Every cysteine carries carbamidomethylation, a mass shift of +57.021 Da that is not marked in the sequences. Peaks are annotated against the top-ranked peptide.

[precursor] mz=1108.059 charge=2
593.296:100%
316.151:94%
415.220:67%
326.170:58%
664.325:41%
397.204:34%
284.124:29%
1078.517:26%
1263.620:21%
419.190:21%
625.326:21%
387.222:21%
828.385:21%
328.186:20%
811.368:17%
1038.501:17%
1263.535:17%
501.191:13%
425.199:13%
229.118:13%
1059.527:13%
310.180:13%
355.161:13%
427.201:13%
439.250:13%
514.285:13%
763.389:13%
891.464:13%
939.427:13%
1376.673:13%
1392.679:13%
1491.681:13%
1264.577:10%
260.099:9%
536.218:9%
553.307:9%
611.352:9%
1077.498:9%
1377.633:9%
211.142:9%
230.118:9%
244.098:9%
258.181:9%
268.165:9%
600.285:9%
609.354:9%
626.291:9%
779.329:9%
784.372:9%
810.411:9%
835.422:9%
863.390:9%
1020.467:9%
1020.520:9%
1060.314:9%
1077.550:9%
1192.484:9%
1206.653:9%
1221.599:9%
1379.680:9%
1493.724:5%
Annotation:
- 229.118: internal VE
- 268.165: internal VAP
- 284.124: internal PAD
- 310.180: y(2)
- 316.151: b(3)
- 326.170: internal PID
- 328.186: internal VEV
- 355.161: internal APAD
- 387.222: a(4)
- 397.204: b(4)-H2O
- 415.220: b(4)
- 425.199: y(3)
- 514.285: b(5)
- 593.296: y(5)
- 611.352: b(6)
- 664.325: y(6)
- 763.389: y(7)
- 891.464: y(8)
- 1020.520: y(9)
- 1059.527: y(10)-H2O
- 1376.673: y(13)
- 1491.681: y(14)
Possible identities:
1) SVEVVPIDIADGEQVAPADYK | firm
Intensity explained: 58%; Bonds covered: 13 of 20; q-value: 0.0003; Measured neutral mass: 2214.103 Da

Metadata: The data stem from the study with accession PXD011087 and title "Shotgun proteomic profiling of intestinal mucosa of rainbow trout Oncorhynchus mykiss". The specimen is from Oncorhynchus mykiss. Recorded for this sample: material: posterior intestinal mucosa; treatment: Yersinia ruckeri biotype 2 (A7959-11) bath exposure; time: 3 days post exposure; extract: FASP tryptic digest. Proteolysis was carried out with trypsin. Measurements were performed with TripleTOF 5600 as the instrument.